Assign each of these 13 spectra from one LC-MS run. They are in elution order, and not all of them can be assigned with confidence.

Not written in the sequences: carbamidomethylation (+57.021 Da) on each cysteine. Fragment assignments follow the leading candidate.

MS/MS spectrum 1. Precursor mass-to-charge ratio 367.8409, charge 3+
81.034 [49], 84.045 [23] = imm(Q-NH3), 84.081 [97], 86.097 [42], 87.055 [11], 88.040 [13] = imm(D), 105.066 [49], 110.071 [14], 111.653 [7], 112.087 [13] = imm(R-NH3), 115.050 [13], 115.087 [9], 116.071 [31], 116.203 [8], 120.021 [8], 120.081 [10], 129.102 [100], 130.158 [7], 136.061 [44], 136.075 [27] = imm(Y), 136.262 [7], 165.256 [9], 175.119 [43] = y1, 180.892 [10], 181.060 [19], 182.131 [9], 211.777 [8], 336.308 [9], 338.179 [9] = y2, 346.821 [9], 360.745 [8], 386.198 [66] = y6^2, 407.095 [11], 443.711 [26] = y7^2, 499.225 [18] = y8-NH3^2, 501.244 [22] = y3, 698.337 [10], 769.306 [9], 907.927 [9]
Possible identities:
  SQDGGRYYR 98%
Modified residues: none; Formula: C46H68N16O16; Bonds covered: 5 of 8

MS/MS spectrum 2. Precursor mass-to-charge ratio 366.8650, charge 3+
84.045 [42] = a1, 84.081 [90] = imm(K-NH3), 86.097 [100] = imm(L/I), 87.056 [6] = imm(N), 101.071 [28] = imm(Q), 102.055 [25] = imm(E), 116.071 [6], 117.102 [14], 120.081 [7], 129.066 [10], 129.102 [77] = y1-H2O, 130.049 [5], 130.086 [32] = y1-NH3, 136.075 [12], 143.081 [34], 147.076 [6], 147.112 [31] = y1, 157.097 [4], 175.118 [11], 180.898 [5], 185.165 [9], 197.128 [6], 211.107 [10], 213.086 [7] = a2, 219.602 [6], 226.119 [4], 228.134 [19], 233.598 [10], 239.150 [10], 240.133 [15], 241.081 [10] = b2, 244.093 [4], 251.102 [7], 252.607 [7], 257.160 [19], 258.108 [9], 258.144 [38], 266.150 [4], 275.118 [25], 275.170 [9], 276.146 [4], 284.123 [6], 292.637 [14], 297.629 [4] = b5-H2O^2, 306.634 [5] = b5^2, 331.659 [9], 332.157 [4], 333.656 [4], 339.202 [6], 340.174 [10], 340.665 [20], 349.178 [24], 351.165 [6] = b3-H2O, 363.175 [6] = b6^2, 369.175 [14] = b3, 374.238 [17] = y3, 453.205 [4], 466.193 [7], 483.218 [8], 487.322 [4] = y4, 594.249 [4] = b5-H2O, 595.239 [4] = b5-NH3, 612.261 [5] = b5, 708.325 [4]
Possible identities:
  [-17.0265]-QEKENIINK 95%
Modified residues: cyclisation to pyroglutamate on the N-terminus; Formula: C47H79N13O17; Bonds covered: 5 of 8

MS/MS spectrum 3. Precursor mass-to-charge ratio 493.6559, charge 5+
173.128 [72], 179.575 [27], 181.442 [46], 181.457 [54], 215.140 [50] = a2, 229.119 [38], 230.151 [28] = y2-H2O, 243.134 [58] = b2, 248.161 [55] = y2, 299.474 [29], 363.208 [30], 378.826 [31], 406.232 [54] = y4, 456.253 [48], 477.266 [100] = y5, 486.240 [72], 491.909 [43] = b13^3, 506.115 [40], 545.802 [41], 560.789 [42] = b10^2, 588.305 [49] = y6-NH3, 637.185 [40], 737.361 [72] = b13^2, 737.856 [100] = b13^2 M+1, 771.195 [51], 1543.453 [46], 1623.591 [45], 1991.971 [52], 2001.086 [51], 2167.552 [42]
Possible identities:
  LEEEHRAALAHSEIATTQAASTK 90%
Modified residues: none; Formula: C103H170N32O38; Bonds covered: 6 of 22

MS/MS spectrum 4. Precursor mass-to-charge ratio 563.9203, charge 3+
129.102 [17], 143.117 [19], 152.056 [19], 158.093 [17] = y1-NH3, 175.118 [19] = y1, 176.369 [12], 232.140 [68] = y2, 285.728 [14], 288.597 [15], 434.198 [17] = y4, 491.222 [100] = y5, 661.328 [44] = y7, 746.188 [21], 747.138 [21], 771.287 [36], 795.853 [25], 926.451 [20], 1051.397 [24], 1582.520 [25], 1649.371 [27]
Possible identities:
  GGGGSGQDNGLEGLGSDGR 90%
Modified residues: none; Formula: C64H104N24O30; Bonds covered: 5 of 18

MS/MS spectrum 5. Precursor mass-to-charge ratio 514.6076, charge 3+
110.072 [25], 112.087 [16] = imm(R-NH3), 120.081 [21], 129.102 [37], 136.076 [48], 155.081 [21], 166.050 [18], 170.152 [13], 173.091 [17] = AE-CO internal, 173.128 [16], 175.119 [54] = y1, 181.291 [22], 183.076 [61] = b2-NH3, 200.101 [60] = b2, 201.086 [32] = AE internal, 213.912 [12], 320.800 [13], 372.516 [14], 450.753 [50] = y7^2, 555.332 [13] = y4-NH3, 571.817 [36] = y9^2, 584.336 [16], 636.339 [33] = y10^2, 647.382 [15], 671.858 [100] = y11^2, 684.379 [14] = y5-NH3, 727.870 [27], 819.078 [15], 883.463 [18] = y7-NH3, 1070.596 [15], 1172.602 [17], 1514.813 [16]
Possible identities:
  AQAELEAQELQRR 90%
Modified residues: none; Formula: C63H108N22O23; Bonds covered: 5 of 12

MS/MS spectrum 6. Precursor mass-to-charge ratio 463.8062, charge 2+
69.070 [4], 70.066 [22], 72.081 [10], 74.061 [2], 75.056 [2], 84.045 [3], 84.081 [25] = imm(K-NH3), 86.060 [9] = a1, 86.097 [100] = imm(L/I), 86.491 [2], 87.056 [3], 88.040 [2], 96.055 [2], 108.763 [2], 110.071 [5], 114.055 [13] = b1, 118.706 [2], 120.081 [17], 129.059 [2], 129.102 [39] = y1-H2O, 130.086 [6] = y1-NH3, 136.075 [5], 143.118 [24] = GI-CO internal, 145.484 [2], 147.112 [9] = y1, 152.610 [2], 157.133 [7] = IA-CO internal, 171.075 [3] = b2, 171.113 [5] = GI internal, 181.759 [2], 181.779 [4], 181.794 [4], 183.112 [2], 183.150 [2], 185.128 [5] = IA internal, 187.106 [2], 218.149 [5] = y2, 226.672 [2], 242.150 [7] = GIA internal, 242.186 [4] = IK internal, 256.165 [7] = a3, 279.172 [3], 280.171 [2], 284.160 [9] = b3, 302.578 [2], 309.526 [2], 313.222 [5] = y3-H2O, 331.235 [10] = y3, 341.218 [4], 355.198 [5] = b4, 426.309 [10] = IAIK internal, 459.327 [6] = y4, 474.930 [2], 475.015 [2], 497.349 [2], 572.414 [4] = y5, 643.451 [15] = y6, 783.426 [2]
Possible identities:
  [+42.0106]-AGIAIKLAK 99%
Modified residues: acetylation on the N-terminus; Formula: C43H79N11O11; Bonds covered: 8 of 8

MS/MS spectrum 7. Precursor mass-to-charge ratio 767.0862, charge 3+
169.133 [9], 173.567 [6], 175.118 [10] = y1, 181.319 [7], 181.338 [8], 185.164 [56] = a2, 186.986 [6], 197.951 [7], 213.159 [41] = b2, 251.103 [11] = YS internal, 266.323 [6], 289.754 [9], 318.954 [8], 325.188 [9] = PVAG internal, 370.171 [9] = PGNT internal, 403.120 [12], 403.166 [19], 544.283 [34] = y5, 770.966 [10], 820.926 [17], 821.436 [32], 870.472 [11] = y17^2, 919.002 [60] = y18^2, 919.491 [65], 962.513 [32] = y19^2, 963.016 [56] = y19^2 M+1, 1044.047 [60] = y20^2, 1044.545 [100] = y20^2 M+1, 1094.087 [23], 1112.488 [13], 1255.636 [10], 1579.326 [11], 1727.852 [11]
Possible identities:
  IVYSPVAGTRPSESIVVPGNTR 90%
Modified residues: none; Formula: C101H167N29O32; Bonds covered: 6 of 21

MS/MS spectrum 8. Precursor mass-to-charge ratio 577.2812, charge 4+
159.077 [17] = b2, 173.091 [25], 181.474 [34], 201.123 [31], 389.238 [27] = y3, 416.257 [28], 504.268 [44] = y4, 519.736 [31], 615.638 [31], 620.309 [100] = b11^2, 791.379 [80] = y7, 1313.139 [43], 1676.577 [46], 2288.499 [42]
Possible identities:
  TGTNRKFGYVDFESAEDLEK 90%
Modified residues: none; Formula: C101H152N26O36; Bonds covered: 5 of 19

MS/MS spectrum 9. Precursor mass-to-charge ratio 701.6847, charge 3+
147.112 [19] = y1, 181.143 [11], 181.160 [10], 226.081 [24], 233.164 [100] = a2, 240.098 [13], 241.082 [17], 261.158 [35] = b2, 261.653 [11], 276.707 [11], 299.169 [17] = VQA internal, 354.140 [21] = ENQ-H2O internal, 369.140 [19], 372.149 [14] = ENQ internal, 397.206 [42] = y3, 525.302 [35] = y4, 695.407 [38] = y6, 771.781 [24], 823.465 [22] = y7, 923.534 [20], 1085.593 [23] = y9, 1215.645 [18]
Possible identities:
  FLENQEQEYVQAVKSYK 90%
Modified residues: none; Formula: C95H143N23O31; Bonds covered: 7 of 16

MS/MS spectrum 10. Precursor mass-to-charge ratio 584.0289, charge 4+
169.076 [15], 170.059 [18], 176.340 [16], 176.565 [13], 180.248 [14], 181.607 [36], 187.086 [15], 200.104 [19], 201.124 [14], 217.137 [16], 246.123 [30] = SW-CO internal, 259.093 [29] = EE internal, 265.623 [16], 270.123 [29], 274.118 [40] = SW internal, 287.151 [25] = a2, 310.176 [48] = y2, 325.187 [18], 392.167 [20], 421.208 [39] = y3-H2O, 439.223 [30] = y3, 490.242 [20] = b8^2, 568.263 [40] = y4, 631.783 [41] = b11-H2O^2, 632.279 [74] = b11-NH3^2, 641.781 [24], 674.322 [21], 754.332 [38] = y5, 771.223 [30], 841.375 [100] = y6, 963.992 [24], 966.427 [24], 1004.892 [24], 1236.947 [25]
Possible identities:
  QWKGHDLNEDGLVSWEEYK 90%
Modified residues: none; Formula: C105H149N27O34; Bonds covered: 6 of 18

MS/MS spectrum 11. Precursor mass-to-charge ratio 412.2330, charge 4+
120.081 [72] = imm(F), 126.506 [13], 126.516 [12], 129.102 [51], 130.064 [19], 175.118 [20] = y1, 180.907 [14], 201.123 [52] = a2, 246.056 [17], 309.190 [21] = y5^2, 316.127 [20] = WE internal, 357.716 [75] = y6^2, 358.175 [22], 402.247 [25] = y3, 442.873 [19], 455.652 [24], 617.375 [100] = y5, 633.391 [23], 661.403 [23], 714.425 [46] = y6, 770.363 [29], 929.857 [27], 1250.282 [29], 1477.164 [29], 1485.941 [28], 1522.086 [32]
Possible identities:
  DIKWEFIPSKNLR 90%
Modified residues: none; Formula: C77H120N20O20; Bonds covered: 4 of 12

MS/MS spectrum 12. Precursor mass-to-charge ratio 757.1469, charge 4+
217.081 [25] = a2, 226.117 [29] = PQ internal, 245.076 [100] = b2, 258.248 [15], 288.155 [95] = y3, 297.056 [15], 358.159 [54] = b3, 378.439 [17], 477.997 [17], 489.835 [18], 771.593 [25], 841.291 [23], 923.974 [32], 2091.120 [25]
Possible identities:
  DEILPTTPISEQKGGKPEPPAMPQPVPTA 60%
  other 40%

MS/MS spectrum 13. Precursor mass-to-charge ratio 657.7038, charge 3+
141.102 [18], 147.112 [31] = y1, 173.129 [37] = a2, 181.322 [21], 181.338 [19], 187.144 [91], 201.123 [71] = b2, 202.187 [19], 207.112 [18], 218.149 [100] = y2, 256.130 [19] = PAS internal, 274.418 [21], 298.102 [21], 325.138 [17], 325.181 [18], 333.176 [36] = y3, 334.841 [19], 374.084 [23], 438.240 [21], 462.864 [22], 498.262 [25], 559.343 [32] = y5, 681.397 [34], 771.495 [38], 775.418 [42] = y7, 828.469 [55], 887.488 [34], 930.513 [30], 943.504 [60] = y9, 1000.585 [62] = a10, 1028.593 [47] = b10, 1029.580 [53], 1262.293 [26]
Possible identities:
  LSFSGLRAPVPASELLDAK 90%
Modified residues: none; Formula: C89H147N23O27; Bonds covered: 7 of 18

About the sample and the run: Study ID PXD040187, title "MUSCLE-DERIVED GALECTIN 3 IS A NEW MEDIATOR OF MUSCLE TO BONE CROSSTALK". Species of origin: Mus musculus. Cell proteins acetone-precipitated, dissolved in urea, trypsin-digested, reduced with DTT, alkylated with IAA, C18 cleanup; C18 Hypersil Gold 90 min gradient; Q Exactive DDA top7, CID with ion-trap fragment spectra; spectral counting. Digestion protease: trypsin. The spectra were recorded on Q Exactive.